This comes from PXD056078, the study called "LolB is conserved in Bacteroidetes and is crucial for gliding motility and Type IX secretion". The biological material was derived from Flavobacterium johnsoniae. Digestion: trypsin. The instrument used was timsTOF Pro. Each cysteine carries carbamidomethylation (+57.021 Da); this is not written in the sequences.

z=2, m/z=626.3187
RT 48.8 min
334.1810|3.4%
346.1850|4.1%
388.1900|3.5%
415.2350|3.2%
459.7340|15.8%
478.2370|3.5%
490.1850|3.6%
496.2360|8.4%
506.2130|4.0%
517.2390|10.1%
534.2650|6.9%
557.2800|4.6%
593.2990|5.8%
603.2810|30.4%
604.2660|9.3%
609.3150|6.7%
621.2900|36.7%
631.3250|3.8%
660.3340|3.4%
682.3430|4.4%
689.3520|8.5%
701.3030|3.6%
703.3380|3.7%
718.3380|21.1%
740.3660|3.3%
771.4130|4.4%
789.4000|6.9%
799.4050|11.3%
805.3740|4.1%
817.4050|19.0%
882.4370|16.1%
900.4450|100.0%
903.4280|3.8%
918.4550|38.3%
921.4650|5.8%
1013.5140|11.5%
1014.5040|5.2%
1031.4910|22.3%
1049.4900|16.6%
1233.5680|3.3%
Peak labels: y(3) 334.1810, b(3)-NH3 388.1900, b(4)-NH3 517.2390, b(4) 534.2650, b(5)-H2O 603.2810, b(5)-NH3 604.2660, b(5) 621.2900, b(6)-NH3 701.3030, b(6) 718.3380, b(7)-H2O 799.4050, b(7) 817.4050, b(8)-H2O 900.4450, b(8) 918.4550, b(9)-H2O 1031.4910, b(9) 1049.4900
Ranking:
1) QYIESPVTMLA [very strong]
Modifications: none | Formula: C56H90N12O18S | Calculated monoisotopic mass: 1250.6217 Da | Mass error: +0.9 ppm | Intensity explained: 69% | Bond coverage: 6 of 10 | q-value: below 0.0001 | Order taken from the database: Q1-E4, L10-A11